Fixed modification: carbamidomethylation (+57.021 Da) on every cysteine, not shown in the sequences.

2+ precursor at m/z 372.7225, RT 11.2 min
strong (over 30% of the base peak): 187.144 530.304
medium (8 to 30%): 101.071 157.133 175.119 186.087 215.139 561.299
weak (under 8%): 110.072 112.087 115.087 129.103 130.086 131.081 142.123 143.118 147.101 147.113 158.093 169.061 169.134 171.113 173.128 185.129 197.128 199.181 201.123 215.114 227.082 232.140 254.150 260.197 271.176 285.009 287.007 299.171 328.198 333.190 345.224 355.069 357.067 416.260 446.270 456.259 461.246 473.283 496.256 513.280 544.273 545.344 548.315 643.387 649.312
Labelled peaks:
| m/z | ion |
|---|---|
| 101.071 | Imm-Q |
| 112.087 | Imm-R-NH3 |
| 143.118 | internal-LG-CO |
| 158.093 | y1-NH3 |
| 171.113 | internal-LG |
| 175.119 | y1 |
| 186.087 | internal-GQ |
| 187.144 | a2 |
| 197.128 | b2-H2O |
| 215.114 | y2-NH3 |
| 215.139 | b2 |
| 232.140 | y2 |
| 254.150 | b3-H2O |
| 299.171 | internal-LGQ |
| 328.198 | y3-NH3 |
| 345.224 | y3 |
| 456.259 | y4-NH3 |
| 473.283 | y4 |
| 513.280 | y5-NH3 |
| 530.304 | y5 |
| 643.387 | y6 |
Matches:
#1 TLGQIGR [99%]
Mods: none
Theoretical neutral mass: 743.4290 Da
Precursor error: +2.0 ppm
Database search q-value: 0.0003
Measured neutral mass: 743.430 Da
Specificity: one end was not made by the enzyme
Order not shown by the fragments: none

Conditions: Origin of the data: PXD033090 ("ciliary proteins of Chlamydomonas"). The specimen is from Chlamydomonas reinhardtii. Conditions of this sample: strain: 21gr (CC-1690, mt+); genotype: wild type; material: cilia. For digestion, trypsin was used. Setup: Q Exactive HF, HCD.